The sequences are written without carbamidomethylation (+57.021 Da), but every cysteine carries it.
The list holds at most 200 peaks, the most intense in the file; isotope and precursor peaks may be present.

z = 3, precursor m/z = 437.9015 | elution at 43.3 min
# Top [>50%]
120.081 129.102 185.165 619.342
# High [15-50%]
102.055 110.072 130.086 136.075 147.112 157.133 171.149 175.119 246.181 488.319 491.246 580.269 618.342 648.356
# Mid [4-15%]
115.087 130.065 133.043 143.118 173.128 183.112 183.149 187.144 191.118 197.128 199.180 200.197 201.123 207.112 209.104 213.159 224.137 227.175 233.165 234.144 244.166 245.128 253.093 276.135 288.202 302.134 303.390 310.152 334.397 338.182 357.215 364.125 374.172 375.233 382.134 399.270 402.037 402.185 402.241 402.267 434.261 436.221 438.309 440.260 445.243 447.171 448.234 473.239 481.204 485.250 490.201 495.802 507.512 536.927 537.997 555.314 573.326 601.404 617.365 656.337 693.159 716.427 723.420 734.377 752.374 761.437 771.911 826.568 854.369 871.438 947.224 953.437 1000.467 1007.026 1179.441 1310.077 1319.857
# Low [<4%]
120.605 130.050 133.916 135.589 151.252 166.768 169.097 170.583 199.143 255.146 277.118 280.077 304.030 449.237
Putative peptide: IVVEHDPFEVK
ID confidence: 99%
Other contenders: nothing close
PTMs: none; Error: -3.3 ppm; Backbone bonds with an ion: 7 of 10; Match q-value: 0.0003; Protein match: Cytochrome-c oxidase (G4VST4); Protein positions: 64-74
Marked peaks:
y(1)	147.11
y(2)	246.18
y(5)	619.34
y(6)	734.38
y(7)	871.44
y(7)^2	436.22
y(8)	1000.47
b(2)	213.16
y(1)-H2O	129.10
y(1)-NH3	130.09
y(3)-H2O	357.22
b(6)-H2O^2	338.18
a(2)	185.17
int(EHD-H2O)	364.13
int(PFE)	374.17
int(EHD)	382.13
int(PFEV)	473.24
int(VEHD)	481.20
immonium E	102.06
immonium H	110.07
immonium F	120.08

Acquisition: The sample analysed here came from Schistosoma mansoni. The digest was prepared with trypsin. Spectra were acquired on Q Exactive HF.